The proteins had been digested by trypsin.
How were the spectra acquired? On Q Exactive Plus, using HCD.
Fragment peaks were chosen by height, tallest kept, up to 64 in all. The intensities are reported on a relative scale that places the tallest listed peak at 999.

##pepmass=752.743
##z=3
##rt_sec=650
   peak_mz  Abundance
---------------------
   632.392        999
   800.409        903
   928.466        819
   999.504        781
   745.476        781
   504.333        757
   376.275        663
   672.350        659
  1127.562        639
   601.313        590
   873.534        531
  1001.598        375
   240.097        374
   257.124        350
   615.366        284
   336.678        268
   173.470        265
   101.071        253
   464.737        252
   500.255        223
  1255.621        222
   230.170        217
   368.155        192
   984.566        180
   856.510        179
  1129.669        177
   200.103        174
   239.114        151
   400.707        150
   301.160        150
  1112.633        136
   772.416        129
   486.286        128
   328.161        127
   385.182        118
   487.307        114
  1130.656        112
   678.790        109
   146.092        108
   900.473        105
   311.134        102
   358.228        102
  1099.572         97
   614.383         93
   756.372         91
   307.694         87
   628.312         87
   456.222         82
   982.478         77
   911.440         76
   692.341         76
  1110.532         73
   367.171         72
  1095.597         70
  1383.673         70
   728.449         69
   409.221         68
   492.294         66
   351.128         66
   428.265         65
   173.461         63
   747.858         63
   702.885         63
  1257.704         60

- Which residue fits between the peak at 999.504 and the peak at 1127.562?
  The peaks are 128.058 apart, matching glutamine (Q) with residue mass 128.059.

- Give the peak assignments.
  632.392 y3
800.409 b5
928.466 b6
999.504 b7
745.476 y4
504.333 y2
376.275 y1
672.350 b4
1127.562 b8
601.313 b3
873.534 y5
1001.598 y6
257.124 int(QQ)
615.366 y3-NH3
101.071 imm(Q)
1255.621 b9
230.170 cleaved tag
984.566 y6-NH3
856.510 y5-NH3
200.103 int(AQ)
1112.633 y7-NH3
772.416 a5
486.286 b2
328.161 int(AQQ)
385.182 int(QQQ)
487.307 y2-NH3
900.473 a6
358.228 b1
1099.572 a8
614.383 y3-H2O
456.222 int(QQAQ)
982.478 b7-NH3
911.440 b6-NH3
1110.532 b8-NH3
1383.673 b10
728.449 y4-NH3
1257.704 y8

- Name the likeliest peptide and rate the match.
  (tmt)-QQDAQQAQQQQLQQK(tmt)
Certainty: 0.99
Runners-up: none close

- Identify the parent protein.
  FHA domain-containing protein (CTHT_0004180, G0RZU1, Chaetomium thermophilum), residues 788 to 802.